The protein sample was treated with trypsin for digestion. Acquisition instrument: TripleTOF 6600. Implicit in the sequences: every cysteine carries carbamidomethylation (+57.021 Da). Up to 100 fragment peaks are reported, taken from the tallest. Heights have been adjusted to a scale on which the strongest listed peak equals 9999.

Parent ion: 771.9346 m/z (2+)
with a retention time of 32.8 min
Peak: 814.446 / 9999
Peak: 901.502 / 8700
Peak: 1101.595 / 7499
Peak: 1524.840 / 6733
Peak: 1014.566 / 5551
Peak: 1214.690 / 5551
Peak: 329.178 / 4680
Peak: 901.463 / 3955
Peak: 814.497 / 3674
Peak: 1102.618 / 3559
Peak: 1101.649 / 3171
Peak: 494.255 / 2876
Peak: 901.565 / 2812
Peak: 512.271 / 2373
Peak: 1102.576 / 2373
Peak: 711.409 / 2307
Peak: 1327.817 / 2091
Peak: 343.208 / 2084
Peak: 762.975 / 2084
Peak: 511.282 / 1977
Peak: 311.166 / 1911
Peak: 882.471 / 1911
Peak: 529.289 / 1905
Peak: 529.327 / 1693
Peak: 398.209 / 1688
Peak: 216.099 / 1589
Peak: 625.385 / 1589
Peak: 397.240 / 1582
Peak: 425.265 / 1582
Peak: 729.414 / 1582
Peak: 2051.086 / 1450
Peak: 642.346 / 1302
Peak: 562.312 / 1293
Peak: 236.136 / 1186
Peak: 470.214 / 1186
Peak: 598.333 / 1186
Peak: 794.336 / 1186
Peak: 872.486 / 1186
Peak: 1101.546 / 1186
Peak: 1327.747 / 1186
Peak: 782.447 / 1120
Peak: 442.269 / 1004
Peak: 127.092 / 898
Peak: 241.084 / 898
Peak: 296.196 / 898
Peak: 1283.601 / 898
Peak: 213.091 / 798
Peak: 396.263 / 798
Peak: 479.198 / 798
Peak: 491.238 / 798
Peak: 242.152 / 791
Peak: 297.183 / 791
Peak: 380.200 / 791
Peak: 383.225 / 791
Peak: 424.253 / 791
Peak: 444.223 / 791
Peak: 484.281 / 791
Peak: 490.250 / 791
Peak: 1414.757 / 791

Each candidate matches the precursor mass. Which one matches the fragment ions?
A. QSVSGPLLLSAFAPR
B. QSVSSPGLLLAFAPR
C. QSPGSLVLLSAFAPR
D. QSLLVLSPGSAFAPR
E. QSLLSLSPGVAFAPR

Answer: E

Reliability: 99%
Interpreted peaks: {"y3 +APR": 343.21, "y8": 814.45, "y9 +S": 901.50, "y10 +L": 1014.57, "y11 +S": 1101.60, "y12 +L": 1214.69, "b2 +QS": 216.10, "b3 +L": 329.18, "b4 +L": 442.27, "b5 +S": 529.29, "b7 +LS": 729.41, "b3-H2O": 311.17, "b4-H2O": 424.25, "b5-H2O": 511.28, "b5-NH3": 512.27, "b7-H2O": 711.41}